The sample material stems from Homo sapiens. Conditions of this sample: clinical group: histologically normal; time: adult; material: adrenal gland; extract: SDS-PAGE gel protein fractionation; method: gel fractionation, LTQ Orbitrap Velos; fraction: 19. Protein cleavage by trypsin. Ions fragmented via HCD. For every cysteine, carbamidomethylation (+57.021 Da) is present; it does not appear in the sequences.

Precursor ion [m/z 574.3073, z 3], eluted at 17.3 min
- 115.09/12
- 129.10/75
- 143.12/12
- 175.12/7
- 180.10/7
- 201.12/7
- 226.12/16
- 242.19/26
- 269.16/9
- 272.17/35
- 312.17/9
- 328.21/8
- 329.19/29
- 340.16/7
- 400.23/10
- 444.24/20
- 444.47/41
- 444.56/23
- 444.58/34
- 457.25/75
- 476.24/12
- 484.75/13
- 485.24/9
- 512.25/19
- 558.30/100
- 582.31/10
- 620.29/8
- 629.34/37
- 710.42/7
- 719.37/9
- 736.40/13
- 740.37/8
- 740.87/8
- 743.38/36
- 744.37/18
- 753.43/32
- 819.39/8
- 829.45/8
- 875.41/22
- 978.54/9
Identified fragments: 175.12 -> y1 | 226.12 -> internal PQ | 242.19 -> b2 | 269.16 -> internal PK(+43.01) | 312.17 -> y3-NH3 | 329.19 -> y3 | 340.16 -> internal PQN | 400.23 -> y4 | 457.25 -> y5 | 476.24 -> y10-NH3^2+ | 484.75 -> y10^2+ | 512.25 -> internal PK(+43.01)NE | 558.30 -> y6 | 582.31 -> b10^2+ | 629.34 -> y7 | 736.40 -> b6-NH3 | 740.37 -> y14^2+ | 740.87 -> y14^2+ 13C | 743.38 -> y8 | 753.43 -> b6 | 978.54 -> b8
Candidate: KLPK(+43.01)NEPQNATGAPGR
P(correct): 80%
Competing matches: (+43.01)-KLPKNEPQNATGAPGR, 20%
The peaks do not settle the modification site.
Protein: Ras-related protein Rab-5C (RAB5C, P51148)
Location: 181-196